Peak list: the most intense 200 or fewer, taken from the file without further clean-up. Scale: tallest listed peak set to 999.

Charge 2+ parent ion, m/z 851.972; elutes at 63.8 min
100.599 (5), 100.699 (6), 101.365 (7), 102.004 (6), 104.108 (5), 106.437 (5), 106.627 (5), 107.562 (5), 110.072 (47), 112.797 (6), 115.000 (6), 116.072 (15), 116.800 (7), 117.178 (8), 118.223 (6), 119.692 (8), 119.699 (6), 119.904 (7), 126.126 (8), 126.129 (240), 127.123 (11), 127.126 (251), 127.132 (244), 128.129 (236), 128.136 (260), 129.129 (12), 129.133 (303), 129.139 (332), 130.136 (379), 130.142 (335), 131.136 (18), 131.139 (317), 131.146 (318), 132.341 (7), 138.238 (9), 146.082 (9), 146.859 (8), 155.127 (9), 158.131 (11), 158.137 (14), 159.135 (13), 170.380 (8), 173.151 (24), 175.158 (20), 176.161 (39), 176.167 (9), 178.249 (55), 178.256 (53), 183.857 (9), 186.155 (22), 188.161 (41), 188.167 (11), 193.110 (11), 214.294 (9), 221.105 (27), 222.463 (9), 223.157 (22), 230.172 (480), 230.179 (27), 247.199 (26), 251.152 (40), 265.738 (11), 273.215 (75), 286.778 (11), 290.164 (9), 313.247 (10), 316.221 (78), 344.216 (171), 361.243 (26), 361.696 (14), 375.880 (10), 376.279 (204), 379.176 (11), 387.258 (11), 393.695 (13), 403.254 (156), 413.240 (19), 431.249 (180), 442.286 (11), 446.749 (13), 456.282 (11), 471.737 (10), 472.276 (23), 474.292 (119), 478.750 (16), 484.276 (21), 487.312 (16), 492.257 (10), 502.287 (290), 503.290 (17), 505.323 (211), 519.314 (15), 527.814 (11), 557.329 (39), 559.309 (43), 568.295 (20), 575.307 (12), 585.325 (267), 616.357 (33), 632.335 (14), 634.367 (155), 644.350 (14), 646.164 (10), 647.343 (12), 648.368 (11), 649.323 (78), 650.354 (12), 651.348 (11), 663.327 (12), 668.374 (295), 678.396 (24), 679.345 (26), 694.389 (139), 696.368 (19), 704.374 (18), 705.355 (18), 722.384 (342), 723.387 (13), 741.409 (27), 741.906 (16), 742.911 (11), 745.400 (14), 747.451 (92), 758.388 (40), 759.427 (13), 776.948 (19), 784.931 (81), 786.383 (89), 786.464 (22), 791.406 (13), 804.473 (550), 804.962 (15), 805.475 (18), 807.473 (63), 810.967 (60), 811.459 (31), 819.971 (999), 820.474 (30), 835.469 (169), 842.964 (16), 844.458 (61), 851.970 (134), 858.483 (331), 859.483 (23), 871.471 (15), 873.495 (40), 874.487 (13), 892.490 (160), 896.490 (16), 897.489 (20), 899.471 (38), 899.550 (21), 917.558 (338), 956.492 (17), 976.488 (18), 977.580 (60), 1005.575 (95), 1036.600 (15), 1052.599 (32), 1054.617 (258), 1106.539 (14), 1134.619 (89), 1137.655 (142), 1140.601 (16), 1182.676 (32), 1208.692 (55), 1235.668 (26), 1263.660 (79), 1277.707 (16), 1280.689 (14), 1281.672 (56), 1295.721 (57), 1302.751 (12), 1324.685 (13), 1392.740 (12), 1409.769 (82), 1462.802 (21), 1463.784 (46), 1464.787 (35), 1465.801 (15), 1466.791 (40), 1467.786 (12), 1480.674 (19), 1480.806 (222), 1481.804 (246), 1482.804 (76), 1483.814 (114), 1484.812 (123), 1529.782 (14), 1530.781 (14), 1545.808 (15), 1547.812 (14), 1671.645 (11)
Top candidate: [+229.1629]-NSAM[+15.9949]HLGLEEK[+229.1629]
Estimated probability: 99%
Theoretical neutral mass: 1701.9126 Da
Matched intensity: 71%
Bonds covered: 10 of 10
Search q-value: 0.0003
Source protein: Quinolinate synthase (nadA, B8FY93)
Position in protein: 183-193
Organism: Desulfitobacterium hafniense
Observed mass: 1701.929 Da
What each peak is: immonium H 110.07, reporter 126.13, reporter 126.13, reporter 127.12, reporter 127.13, reporter 127.13, reporter 128.13, reporter 128.14, reporter 129.13, reporter 129.13, reporter 129.14, reporter 130.14, reporter 130.14, reporter 131.14, reporter 131.14, reporter 131.15, intact tag 230.17, a1 316.22, b1 344.22, y1 376.28, b5(2+) 393.70, a2 403.25, b2-H2O 413.24, b2 431.25, a3 474.29, b7(2+) 478.75, b3-H2O 484.28, y2-H2O 487.31, b3 502.29, b3 13C 503.29, y2 505.32, y7(2+) 527.81, b4-CH4SO 585.33, y3-H2O 616.36, y3 634.37, b4 649.32, b5-CH4SO 722.38, b5-CH4SO 13C 723.39, y4 747.45, a5 758.39, b5 786.38, y5-H2O 786.46, y5 804.47, y5 13C 805.48, parent-CH4SO(2+) 819.97, parent-CH4SO(2+) 13C 820.47, b6-CH4SO 835.47, parent-H2O(2+) 842.96, parent(2+) 851.97, a6 871.47, b7-CH4SO 892.49, b6 899.47, y6-H2O 899.55, y6 917.56, b7 956.49, b8-CH4SO 1005.58, y7-H2O 1036.60, y7 1054.62, b9-CH4SO 1134.62, y8-CH4SO 1137.66, y9-CH4SO 1208.69, b10-CH4SO 1263.66, y10-CH4SO 1295.72

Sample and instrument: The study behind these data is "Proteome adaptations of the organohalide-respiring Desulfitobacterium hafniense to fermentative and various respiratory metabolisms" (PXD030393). This sample is of Desulfitobacterium hafniense DCB-2 origin. The peptides come from proteins digested with trypsin. How were the spectra acquired? On Orbitrap Fusion Lumos, using HCD.